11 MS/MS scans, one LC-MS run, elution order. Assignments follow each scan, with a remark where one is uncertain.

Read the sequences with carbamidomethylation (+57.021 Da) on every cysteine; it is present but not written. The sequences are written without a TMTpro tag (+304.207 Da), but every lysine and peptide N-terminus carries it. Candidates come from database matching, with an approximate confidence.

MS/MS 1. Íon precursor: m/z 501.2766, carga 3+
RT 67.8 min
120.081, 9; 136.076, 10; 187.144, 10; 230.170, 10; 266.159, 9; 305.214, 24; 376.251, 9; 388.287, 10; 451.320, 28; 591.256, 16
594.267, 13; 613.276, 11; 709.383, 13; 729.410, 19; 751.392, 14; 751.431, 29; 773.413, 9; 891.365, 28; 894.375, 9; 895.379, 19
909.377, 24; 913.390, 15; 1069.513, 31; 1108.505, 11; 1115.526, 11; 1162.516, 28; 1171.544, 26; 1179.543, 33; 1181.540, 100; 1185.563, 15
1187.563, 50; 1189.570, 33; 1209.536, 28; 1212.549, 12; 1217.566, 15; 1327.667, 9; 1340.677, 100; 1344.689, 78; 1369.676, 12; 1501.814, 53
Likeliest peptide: ALFDYDK and a sodium ion in place of a proton (+21.982 Da), position not fixed by the fragments (prob. 0.35)
Ions assigned: {"imm. F": 120.081, "imm. Y": 136.076, "whole tag": 305.214, "b1": 376.251, "y1": 451.320, "y3": 729.410, "b4": 773.413, "precursor": 1501.814}

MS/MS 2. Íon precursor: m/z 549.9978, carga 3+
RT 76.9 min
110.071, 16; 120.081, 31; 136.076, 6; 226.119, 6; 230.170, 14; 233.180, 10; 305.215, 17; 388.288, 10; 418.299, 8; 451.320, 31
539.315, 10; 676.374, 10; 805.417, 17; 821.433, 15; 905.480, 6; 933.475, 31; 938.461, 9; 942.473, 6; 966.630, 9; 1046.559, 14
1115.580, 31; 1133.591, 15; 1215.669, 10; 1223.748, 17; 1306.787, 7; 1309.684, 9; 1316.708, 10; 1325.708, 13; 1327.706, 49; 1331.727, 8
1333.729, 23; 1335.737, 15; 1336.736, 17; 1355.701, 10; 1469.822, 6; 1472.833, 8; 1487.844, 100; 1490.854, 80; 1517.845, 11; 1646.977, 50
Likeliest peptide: LTLISEDVK and a sodium ion in place of a proton (+21.982 Da), position not fixed by the fragments (prob. 0.15); else QVSGHVREK (prob. 0.10)
More than one peptide fits the precursor and some of the fragments.
Ions assigned (top candidate): {"whole tag": 305.215, "b1": 418.299, "y1": 451.320}

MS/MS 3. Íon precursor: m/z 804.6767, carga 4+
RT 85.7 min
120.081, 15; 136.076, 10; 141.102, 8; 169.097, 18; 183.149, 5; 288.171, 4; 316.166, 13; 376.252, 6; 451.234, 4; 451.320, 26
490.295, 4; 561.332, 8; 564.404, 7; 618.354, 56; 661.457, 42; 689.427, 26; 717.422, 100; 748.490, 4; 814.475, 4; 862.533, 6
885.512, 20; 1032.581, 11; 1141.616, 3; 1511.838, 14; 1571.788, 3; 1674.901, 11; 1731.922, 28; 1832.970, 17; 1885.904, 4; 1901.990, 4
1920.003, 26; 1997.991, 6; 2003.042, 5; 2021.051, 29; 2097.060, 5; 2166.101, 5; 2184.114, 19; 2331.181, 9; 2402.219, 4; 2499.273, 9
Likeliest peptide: AGGAGVPAFYTSTGYGTLVQEGGSPIK + a sodium ion in place of a proton (+21.982 Da) (site open) (prob. 0.90)
Ions assigned: {"imm. F": 120.081, "imm. Y": 136.076, "internal-PA-CO": 141.102, "internal-PA": 169.097, "internal-PAF": 316.166, "b1": 376.252, "y1": 451.320, "b3": 490.295, "b4": 561.332, "y2": 564.404, "b5": 618.354, "y3": 661.457, "a6": 689.427, "b6": 717.422, "y4": 748.490, "b7": 814.475, "y6": 862.533, "b8": 885.512, "b9": 1032.581, "y8": 1141.616, "y12": 1511.838, "y13": 1674.901, "y14": 1731.922, "y15": 1832.970, "y16-H2O": 1901.990, "y16": 1920.003, "y17-H2O": 2003.042, "y17": 2021.051, "y18-H2O": 2166.101, "y18": 2184.114, "y19": 2331.181, "y20": 2402.219, "y21": 2499.273}

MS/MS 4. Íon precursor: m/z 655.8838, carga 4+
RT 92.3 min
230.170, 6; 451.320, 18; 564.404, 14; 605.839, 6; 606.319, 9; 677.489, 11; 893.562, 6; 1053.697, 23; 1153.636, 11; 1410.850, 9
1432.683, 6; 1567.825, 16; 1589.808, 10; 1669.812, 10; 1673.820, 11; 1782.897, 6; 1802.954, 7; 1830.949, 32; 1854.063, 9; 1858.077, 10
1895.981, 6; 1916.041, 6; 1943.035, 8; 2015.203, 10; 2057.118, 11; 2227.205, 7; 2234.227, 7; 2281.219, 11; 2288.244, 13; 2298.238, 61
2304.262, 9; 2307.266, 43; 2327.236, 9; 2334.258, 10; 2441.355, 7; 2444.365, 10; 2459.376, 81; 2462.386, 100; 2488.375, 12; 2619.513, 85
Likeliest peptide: WDGKDLEDLQILIK plus a sodium ion in place of a proton (+21.982 Da), site not determined (prob. 0.90)
Ions assigned: {"y1": 451.320, "y2": 564.404, "b5²⁺": 605.839, "b2": 606.319, "y3": 677.489, "y9": 1410.850, "b8": 1589.808, "a10": 1802.954, "b10": 1830.949, "y12": 2015.203, "b12": 2057.118}

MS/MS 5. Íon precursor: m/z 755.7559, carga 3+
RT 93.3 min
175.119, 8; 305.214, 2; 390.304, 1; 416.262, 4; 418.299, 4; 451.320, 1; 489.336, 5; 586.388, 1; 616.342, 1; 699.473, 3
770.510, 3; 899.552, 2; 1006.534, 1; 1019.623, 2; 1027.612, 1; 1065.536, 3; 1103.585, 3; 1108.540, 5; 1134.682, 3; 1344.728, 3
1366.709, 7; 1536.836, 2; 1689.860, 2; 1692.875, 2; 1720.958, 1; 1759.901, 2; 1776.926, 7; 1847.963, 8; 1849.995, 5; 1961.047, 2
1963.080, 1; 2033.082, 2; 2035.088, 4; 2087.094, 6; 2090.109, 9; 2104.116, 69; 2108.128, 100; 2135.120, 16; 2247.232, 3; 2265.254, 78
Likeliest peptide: unassigned

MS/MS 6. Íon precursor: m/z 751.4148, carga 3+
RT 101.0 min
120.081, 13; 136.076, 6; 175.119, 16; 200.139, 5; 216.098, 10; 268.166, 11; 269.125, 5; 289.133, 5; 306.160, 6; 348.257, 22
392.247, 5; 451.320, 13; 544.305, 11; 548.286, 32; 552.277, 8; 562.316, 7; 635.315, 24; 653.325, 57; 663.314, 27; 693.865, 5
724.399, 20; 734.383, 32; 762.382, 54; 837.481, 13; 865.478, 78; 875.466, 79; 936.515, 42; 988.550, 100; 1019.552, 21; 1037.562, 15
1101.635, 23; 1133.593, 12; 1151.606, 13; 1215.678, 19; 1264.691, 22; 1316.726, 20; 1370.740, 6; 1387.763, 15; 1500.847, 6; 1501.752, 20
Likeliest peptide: SCTVIATNILLVDEIMR (prob. 0.99)
Ions assigned: {"y1": 175.119, "internal-TN": 216.098, "y2-NH3": 289.133, "y2": 306.160, "b1": 392.247, "y4": 548.286, "b2": 552.277, "b3-H2O": 635.315, "b3": 653.325, "y5": 663.314, "b4-H2O": 734.383, "y6": 762.382, "a5": 837.481, "b5": 865.478, "y7": 875.466, "b6": 936.515, "y8": 988.550, "b7-H2O": 1019.552, "b7": 1037.562, "y9": 1101.635, "b8-H2O": 1133.593, "b8": 1151.606, "y10": 1215.678, "b9": 1264.691, "y11": 1316.726, "y12-NH3": 1370.740, "y12": 1387.763, "y13": 1500.847}

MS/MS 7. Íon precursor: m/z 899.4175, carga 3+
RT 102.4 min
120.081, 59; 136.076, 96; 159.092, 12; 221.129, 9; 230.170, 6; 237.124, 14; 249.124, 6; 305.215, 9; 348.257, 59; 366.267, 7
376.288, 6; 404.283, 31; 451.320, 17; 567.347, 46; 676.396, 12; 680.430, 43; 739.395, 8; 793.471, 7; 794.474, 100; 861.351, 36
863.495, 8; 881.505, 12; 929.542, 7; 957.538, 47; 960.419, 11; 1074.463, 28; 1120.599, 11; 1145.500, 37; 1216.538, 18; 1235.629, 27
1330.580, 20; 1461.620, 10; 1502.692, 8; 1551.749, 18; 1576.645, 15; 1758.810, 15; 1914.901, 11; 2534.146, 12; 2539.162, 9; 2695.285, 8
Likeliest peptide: no reliable match

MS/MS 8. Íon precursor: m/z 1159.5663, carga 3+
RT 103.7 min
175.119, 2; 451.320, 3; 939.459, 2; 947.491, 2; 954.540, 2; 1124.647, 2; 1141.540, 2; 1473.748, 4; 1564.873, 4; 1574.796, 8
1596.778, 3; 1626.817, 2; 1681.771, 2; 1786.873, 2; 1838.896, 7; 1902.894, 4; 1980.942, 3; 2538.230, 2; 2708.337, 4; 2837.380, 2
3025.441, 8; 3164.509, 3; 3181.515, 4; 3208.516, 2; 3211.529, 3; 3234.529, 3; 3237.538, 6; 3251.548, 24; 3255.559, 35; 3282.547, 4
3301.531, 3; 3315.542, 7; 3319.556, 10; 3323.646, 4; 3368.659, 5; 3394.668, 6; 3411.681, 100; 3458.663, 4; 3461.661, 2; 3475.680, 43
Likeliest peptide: M[+15.9949]GMEAVMALLEATPDTPACVVSLSGNQSVR, carrying a sodium ion in place of a proton (+21.982 Da) at an undetermined site (prob. 0.35)
Ions assigned: {"y1": 175.119, "b6": 939.459, "y9": 947.491, "b8": 1141.540, "y14": 1473.748, "y15": 1574.796, "b13-CH4SO": 1626.817, "y17": 1786.873, "b15-CH4SO": 1838.896, "b15": 1902.894, "y24": 2538.230, "y26": 2708.337, "y27": 2837.380, "y29": 3025.441}

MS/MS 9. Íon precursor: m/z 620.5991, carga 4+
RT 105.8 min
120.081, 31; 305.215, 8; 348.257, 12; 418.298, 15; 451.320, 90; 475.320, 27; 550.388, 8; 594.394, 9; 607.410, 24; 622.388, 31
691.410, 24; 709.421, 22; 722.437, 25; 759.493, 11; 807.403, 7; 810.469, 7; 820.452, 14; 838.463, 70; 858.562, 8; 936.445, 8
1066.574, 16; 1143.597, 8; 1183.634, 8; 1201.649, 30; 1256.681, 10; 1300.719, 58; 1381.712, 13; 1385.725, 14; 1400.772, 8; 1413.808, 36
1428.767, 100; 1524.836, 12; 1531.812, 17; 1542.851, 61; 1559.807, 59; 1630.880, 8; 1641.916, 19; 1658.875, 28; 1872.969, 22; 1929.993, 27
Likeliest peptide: no peptide assigned

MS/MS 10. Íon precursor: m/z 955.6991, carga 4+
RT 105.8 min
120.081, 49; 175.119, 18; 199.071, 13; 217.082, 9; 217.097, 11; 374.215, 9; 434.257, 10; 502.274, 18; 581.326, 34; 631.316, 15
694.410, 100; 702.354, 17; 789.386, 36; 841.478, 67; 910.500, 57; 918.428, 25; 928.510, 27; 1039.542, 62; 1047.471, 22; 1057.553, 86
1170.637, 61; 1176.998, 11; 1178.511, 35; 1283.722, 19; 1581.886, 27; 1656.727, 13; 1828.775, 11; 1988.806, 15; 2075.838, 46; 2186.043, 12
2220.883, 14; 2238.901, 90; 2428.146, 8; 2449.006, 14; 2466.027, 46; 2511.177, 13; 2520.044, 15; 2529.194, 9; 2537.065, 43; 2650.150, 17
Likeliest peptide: EFIFSELLANLYSCGDQNTLMEESAEQAQR and a sodium ion in place of a proton (+21.982 Da), position not fixed by the fragments (prob. 0.90)
Ions assigned: {"imm. F": 120.081, "y1": 175.119, "internal-SE-H2O": 199.071, "internal-SE": 217.082, "y3": 374.215, "b1": 434.257, "y4": 502.274, "b2": 581.326, "y5": 631.316, "b3": 694.410, "y6": 702.354, "y7": 789.386, "b4": 841.478, "b5-H2O": 910.500, "y8": 918.428, "b5": 928.510, "b6-H2O": 1039.542, "y9": 1047.471, "b6": 1057.553, "b7": 1170.637, "y10": 1178.511, "b8": 1283.722, "b11": 1581.886, "y16": 1828.775, "y17": 1988.806, "y18": 2075.838, "b16": 2186.043, "y19-H2O": 2220.883, "y19": 2238.901, "b18": 2428.146, "y21-NH3": 2449.006, "y21": 2466.027, "b19-H2O": 2511.177, "y22-NH3": 2520.044, "b19": 2529.194, "y22": 2537.065, "y23": 2650.150}

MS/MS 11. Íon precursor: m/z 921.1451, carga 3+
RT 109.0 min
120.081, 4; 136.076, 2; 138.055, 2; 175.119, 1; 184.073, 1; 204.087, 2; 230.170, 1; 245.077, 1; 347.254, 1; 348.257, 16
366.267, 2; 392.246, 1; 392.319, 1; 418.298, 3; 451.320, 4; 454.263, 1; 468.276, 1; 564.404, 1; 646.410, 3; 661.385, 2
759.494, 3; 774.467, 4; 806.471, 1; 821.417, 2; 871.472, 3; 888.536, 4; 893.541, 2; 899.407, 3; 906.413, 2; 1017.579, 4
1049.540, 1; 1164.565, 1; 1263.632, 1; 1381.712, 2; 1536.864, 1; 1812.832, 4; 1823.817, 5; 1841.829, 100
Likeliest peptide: IIDLEEAEDEIEDIQQEITVL (prob. 0.90)
Ions assigned: {"b1": 418.298, "b3": 646.410, "b4": 759.494, "b5": 888.536, "b6": 1017.579}

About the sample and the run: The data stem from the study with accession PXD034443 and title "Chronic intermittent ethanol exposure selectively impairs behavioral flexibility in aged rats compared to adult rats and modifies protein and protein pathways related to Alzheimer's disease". The sample was obtained from Rattus norvegicus. Conditions of this sample: material: hippocampus; time: aged (70 weeks old at start); tmt mix: ethanol gavage and water gavage rats; fraction: 8. The peptides result from digestion with trypsin. Spectra from Q Exactive HF.